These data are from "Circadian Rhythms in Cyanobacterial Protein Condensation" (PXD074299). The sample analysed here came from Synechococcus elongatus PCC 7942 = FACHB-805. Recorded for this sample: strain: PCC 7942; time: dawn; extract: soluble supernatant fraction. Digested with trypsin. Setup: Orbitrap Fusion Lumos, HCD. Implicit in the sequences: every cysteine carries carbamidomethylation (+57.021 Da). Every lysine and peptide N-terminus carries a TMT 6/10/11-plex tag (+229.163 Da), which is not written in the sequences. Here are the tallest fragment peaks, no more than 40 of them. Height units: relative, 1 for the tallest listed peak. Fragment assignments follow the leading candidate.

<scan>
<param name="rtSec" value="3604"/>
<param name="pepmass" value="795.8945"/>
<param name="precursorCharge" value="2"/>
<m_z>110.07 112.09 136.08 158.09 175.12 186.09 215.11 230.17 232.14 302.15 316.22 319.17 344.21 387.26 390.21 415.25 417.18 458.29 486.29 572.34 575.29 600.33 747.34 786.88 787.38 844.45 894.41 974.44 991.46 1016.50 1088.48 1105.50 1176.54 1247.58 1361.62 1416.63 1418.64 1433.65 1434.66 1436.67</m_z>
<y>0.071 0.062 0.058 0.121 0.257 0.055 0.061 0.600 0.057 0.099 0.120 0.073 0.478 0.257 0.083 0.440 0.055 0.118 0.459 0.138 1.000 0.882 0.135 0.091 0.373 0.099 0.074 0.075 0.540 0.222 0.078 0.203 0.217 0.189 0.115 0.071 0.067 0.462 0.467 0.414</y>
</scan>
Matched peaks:
175.12 y1+ +R
232.14 y2+ +G
319.17 y3+ +S
390.21 y4+ +A
575.29 y6+ +GQ
747.34 y8+ +GD
894.41 y9+ +F
991.46 y10+ +P
1105.50 y11+ +N
1176.54 y12+ +A
1247.58 y13+ +A
344.21 b1+ +N
415.25 b2+ +A
486.29 b3+ +A
600.33 b4+ +N
844.45 b6+ +PF
1016.50 b8+ +GD
158.09 y1-NH3+
215.11 y2-NH3+
302.15 y3-NH3+
974.44 y10-NH3+
1088.48 y11-NH3+
316.22 a1+
387.26 a2+
458.29 a3+
572.34 a4+
787.38 prec-NH3++
186.09 internal AN
417.18 internal PFGD
112.09 Imm-R-NH3
230.17 intact tag
Likeliest peptide: NAANPFGDGQASGR
Reliability: very strong, 99%
Precursor mass error: -0.3 ppm | Matched intensity: 81% | Bonds covered: 11 of 13 | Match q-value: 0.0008 | Protein match: UDP-N-acetylglucosamine 2-epimerase (non-hydrolyzing) (Synpcc7942_0552, Q31QT5) | Protein's organism: Synechococcus elongatus | Precursor neutral mass: 1589.774 Da | Termini: one end was not made by the enzyme | Residues whose order the peaks leave open: G7-D8, G9-Q10